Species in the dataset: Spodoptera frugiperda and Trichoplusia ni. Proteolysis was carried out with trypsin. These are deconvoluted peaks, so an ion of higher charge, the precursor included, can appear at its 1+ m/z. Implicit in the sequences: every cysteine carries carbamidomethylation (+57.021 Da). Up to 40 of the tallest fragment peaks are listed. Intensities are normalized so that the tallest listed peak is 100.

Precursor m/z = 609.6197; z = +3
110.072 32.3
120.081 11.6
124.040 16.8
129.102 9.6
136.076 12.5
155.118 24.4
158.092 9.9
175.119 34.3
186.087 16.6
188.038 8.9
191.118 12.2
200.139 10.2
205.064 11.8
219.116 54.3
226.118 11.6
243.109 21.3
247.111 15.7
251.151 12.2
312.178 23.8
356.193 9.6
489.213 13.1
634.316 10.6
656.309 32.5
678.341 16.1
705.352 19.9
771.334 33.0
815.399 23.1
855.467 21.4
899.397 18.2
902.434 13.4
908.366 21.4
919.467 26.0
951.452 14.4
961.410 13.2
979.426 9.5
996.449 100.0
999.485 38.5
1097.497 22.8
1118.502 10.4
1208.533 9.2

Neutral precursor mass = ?
1825.837 Da, from (m/z − 1.00728) × 3.

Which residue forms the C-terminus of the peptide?
R, that is, arginine.

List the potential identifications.
M(ox)VNQLQTPQDSQEHR (near certain)

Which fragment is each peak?
* 175.119 = y1
* 312.178 = y2
* 656.309 = y5
* 771.334 = y6
* 899.397 = y7
* 996.449 = y8
* 1097.497 = y9
* 247.111 = b2
* 489.213 = b4
* 158.092 = y1-NH3
* 979.426 = y8-NH3
* 1208.533 = y10-NH3
* 219.116 = a2
* 226.118 = internal PQ
* 243.109 = internal NQ
* 356.193 = internal NQL
* 110.072 = imm(H)

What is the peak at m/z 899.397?
It is y7 at m/z 899.397: the last 7 residues (QDSQEHR), charge 1+.